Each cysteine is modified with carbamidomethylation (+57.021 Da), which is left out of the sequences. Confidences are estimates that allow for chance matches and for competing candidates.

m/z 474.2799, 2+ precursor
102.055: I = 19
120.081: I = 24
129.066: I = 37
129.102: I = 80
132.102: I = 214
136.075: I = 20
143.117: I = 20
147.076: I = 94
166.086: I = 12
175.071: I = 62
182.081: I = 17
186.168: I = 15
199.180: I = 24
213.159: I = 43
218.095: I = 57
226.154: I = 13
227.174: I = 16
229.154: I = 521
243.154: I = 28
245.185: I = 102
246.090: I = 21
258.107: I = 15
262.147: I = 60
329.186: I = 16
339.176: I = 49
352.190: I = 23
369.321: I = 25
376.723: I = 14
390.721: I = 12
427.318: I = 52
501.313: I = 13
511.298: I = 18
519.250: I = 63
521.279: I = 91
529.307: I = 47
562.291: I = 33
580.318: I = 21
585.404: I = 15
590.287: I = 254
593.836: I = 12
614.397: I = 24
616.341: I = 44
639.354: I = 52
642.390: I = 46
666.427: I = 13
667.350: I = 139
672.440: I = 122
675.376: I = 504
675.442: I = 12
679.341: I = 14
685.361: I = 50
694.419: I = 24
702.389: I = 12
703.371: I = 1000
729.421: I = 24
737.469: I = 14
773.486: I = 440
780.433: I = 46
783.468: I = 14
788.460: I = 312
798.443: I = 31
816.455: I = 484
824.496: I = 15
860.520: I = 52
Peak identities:
mz,ion
132.10,y1
245.19,y2
585.40,y5
672.44,y6
773.49,y7
860.52,y8
175.07,b2
519.25,b5
590.29,b6
703.37,b7
352.19,b7^2
816.46,b8
227.17,y2-H2O
258.11,b3-H2O
685.36,b7-H2O
798.44,b8-H2O
147.08,a2
562.29,a6
675.38,a7
788.46,a8
Peptide call: SSTSRALIL
Est. probability: 99%
Alternative assignments: none close
Mods: none | Calculated monoisotopic mass: 946.5447 Da | Matched intensity: 67% | Bond coverage: 8 of 8 | From protein: Myb-related protein A (MYBL1, P10243) | Neutral mass: 946.545 Da

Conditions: Experimental condition: organism: Homo sapiens infected with Mycobacterium bovis BCG; strain: THP-1; material: macrophage-like cells (PMA-differentiated); treatment: infection with BCG-GFP; extract: HLA class I-bound peptides (W6/32 immunoprecipitation); fraction: pooled odd HPLC fractions. Was there a digestion step? No, the peptides were measured without protease treatment. What were the spectra measured on? Orbitrap Fusion Lumos.